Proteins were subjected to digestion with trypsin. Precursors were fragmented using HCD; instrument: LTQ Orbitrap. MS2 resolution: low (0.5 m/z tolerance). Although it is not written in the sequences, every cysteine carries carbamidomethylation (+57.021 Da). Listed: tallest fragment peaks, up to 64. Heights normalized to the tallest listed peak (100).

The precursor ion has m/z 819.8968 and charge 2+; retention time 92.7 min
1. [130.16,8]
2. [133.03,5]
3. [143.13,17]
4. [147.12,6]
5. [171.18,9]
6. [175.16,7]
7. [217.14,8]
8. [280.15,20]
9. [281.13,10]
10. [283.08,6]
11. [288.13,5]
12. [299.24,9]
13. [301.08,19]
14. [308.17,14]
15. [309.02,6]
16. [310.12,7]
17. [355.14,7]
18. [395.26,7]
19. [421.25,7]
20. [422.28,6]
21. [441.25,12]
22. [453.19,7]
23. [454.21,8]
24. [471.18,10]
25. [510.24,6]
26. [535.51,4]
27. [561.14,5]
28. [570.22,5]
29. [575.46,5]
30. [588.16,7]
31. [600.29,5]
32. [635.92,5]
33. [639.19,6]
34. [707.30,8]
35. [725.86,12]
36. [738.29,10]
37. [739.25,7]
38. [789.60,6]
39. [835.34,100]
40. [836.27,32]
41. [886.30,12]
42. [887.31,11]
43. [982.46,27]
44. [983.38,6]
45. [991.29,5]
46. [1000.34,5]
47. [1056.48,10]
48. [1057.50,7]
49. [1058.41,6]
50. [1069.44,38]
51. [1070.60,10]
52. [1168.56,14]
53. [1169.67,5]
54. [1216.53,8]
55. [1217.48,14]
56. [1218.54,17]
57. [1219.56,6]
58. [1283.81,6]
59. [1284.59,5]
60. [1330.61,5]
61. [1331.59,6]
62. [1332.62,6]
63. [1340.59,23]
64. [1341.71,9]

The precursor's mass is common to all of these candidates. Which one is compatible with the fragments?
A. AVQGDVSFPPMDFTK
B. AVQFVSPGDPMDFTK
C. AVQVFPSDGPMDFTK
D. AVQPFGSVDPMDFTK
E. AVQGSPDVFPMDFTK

The answer is AVQGDVSFPPMDFTK, option A. The matched b and y ions number 15 for A, 7 for B, 7 for C, 8 for D and 8 for E.

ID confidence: 99%
Fragment matches: y1-NH3 (130.16), a2 (143.13), y1 (147.12), b2 (171.18), b3 (299.24), y3 (395.26), b5-H2O (453.19), b5-NH3 (454.21), b5 (471.18), y4 (510.24), b6 (570.22), b7-H2O (639.19), y13-H2O^2 (725.86), y6 (738.29), y7 (835.34), y7 13C (836.27), y8 (982.46), y8 13C (983.38), y9 (1069.44), y9 13C (1070.60), y10 (1168.56), y10 13C (1169.67), a12 (1216.53), y12 (1340.59), y12 13C (1341.71)